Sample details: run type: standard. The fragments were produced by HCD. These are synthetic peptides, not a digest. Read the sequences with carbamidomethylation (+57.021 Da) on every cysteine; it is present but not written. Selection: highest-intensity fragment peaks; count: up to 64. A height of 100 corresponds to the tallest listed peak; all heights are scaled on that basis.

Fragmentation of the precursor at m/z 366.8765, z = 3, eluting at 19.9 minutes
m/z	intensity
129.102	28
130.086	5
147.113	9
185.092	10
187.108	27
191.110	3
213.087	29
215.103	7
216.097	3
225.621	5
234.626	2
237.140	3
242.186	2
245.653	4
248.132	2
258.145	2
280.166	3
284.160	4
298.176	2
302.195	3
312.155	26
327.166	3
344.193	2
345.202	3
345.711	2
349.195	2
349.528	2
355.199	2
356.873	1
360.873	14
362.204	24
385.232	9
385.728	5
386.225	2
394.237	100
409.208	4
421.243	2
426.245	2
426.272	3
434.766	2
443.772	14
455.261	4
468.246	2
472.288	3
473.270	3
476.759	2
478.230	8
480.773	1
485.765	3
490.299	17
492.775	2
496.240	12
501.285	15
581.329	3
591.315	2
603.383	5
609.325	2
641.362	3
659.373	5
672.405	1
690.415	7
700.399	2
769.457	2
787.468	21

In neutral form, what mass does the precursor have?
Take the m/z, subtract 1.00728, multiply what remains by 3, and you get 1097.608 Da.

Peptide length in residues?
It has 10 residues.

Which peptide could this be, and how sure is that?
PDVPSLKSQK
ID confidence: 99%

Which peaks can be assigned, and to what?
129.102	y1-H2O
130.086	y1-NH3
147.113	y1
185.092	a2
187.108	int DV-CO
213.087	b2
215.103	int DV
216.097	int SQ
237.140	y4-NH3^2+
242.186	int LK
245.653	y4^2+
258.145	y2-NH3
280.166	int PSL-H2O
284.160	a3
298.176	int PSL
302.195	y5^2+
312.155	b3
344.193	y3-H2O
345.711	y6^2+
360.873	parent-H2O^3+
362.204	y3
385.232	y7-H2O^2+
385.728	y7-NH3^2+
394.237	y7^2+
409.208	b4
426.272	int PSLK
434.766	y8-H2O^2+
443.772	y8^2+
468.246	b9-NH3^2+
472.288	y4-H2O
473.270	y4-NH3
476.759	b9^2+
478.230	b5-H2O
490.299	y4
492.775	y9-NH3^2+
496.240	b5
501.285	y9^2+
581.329	a6
591.315	b6-H2O
603.383	y5
609.325	b6
641.362	int PSLKSQ
672.405	y6-H2O
690.415	y6
769.457	y7-H2O
787.468	y7

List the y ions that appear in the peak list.
y1, y3, y4, y5, y6, y7, y8 and y9.

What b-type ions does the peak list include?
b2, b3, b4, b5, b6 and b9.

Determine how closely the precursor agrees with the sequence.
With a calculated m/z of 366.8766, the error comes to -0.4 ppm.

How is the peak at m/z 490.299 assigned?
The ion observed at m/z 490.299 is y4. It represents the last 4 residues (KSQK), charge 1+.